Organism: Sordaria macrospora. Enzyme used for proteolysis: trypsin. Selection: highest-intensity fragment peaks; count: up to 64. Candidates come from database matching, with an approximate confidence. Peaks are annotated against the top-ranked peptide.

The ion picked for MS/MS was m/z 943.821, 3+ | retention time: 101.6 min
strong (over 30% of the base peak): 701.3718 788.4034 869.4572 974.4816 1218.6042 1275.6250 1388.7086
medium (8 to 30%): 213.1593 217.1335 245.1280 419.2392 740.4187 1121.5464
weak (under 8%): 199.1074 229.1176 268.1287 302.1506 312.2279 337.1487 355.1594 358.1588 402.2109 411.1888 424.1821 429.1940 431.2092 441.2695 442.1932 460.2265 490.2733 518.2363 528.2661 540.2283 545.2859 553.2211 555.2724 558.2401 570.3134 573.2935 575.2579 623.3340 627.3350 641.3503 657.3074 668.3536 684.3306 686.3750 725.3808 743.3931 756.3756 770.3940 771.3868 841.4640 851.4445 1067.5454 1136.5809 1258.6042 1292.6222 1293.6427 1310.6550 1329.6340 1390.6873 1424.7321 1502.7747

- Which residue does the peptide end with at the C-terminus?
  Arginine [R].

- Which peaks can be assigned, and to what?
  419.2392 (y3), 490.2733 (y4), 701.3718 (y6), 788.4034 (y7), 974.4816 (y8), 1121.5464 (y9), 1218.6042 (y10), 1275.6250 (y11), 1388.7086 (y12), 213.1593 (b2), 312.2279 (b3), 441.2695 (b4), 570.3134 (b5), 627.3350 (b6), 740.4187 (b7), 869.4572 (b8), 402.2109 (y3-NH3), 770.3940 (y7-H2O), 1258.6042 (y11-NH3), 851.4445 (b8-H2O), 1136.5809 (b11-H2O), 1310.6550 (b13-H2O), 841.4640 (a8), 199.1074 (internal-PT), 217.1335 (internal-PF-CO), 229.1176 (internal-VE), 245.1280 (internal-PF), 302.1506 (internal-GPF), 358.1588 (internal-VEE), 429.1940 (internal-EEGL), 431.2092 (internal-PFW), 518.2363 (internal-PFWS)

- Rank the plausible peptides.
  1) IVVEEGLEPTSSSILGPFWSPNAPFR (very strong)

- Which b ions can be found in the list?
  b2, b3, b4, b5, b6, b7 and b8.

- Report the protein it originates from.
  Catechol dioxygenase (SMACR_00655, A0A8S8ZV27), residues 95 to 120.

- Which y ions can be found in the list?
  y3, y4, y6, y7, y8, y9, y10, y11 and y12.